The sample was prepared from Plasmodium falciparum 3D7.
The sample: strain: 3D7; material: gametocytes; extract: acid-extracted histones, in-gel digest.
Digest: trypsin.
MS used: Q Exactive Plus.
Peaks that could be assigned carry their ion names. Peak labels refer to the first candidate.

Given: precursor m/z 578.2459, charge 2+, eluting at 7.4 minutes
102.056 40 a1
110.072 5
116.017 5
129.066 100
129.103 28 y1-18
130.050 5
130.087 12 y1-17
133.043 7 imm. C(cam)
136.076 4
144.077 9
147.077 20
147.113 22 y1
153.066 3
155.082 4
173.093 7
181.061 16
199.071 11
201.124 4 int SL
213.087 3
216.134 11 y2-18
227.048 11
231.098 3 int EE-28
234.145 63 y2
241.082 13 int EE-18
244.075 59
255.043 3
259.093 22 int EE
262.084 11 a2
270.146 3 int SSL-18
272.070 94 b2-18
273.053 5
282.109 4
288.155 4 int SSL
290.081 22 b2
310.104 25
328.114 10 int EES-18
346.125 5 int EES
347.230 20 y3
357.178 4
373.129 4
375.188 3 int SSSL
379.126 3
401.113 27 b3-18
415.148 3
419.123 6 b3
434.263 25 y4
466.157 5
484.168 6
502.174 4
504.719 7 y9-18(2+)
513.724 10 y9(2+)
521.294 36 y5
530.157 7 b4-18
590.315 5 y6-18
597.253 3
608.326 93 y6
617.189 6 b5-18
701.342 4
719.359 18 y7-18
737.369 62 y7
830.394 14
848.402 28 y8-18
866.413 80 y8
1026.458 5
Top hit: EC(cam)EESSSLSK (99%)
Molecular formula: C44H74N12O22S
Monoisotopic mass: 1154.4761 Da
Intensity explained: 69%
From protein: LCCL domain-containing protein (PF3D7_0109100, Q8I252)